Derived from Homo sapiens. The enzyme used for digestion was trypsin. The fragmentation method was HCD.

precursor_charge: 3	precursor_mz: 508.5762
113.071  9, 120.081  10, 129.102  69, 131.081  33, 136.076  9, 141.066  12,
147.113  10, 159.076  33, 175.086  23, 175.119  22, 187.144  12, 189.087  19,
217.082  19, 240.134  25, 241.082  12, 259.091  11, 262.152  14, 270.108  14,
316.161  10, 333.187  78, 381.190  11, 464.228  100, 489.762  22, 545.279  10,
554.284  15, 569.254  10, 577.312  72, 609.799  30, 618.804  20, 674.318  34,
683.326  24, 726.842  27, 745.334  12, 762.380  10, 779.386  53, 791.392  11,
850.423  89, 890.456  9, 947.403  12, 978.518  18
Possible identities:
  ASEEEKAW[+15.9949]LMASR	firm
Calculated monoisotopic mass: 1522.7086 Da
Precursor mass error: -1.2 ppm
Protein match: Protein Z-dependent protease inhibitor (SERPINA10, Q9UK55)
Organism: Homo sapiens
Residues the ladder does not order: none
Peak identities:
y4 464.23
y7 850.42
y3 333.19
y5 577.31
y6 779.39
y11-18(2+) 674.32
a2 131.08
b2 159.08
y10-18(2+) 609.80
y12(2+) 726.84
y11(2+) 683.33
y1 175.12
y8(2+) 489.76
y10(2+) 618.80
internal SE-28 189.09
internal SE 217.08
y8 978.52
y9(2+) 554.28
b3-18 270.11
y2 262.15
b8 947.40
b7 745.33
b2-18 141.07
internal EE-18 241.08
y6-18(2+) 381.19
internal EE 259.09
y9-18(2+) 545.28
y3-17 316.16